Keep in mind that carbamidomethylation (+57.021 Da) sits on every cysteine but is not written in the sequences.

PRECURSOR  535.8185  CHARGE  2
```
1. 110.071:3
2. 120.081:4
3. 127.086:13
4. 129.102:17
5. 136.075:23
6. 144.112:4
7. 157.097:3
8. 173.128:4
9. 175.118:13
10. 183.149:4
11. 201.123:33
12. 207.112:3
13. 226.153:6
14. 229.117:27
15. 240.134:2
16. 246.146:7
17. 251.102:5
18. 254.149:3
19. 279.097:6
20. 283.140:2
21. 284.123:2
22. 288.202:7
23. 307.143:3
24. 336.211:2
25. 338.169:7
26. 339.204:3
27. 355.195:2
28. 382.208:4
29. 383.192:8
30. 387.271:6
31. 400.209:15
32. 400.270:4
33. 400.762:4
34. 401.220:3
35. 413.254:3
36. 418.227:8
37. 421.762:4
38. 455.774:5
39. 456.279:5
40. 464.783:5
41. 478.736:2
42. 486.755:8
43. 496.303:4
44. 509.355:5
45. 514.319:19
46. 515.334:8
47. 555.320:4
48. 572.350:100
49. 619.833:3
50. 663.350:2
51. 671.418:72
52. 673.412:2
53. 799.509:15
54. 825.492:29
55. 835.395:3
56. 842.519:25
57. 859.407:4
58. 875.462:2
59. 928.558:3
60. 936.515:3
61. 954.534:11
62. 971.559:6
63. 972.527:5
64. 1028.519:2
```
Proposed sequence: VEK[Carbamyl]VGQVIR
Chance of being right: 90%
Precursor error: -1.8 ppm; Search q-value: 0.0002; Protein's organism: Homo sapiens; Precursor neutral mass: 1069.622 Da; Order not fixed by the main ion series: G5-Q6
Peak annotations: y1 = 175.118 | y2 = 288.202 | y3 = 387.271 | y5 = 572.350 | y6 = 671.418 | y6++ = 336.211 | y7 = 842.519 | y7++ = 421.762 | y8 = 971.559 | b2 = 229.117 | y5-NH3 = 555.320 | y7-NH3 = 825.492 | y8-NH3 = 954.534 | b3-H2O = 382.208 | b3-NH3 = 383.192 | a2 = 201.123 | internal-VG-CO = 129.102 | internal-VG = 157.097

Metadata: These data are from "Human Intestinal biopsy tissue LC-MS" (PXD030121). Source species: Homo sapiens. Sample details: material: colon biopsy tissue; clinical group: severe ulcerative colitis; treatment: none (no infliximab history). The protease used was trypsin. MS instrument: Orbitrap Exploris 480 | fragmentation: HCD.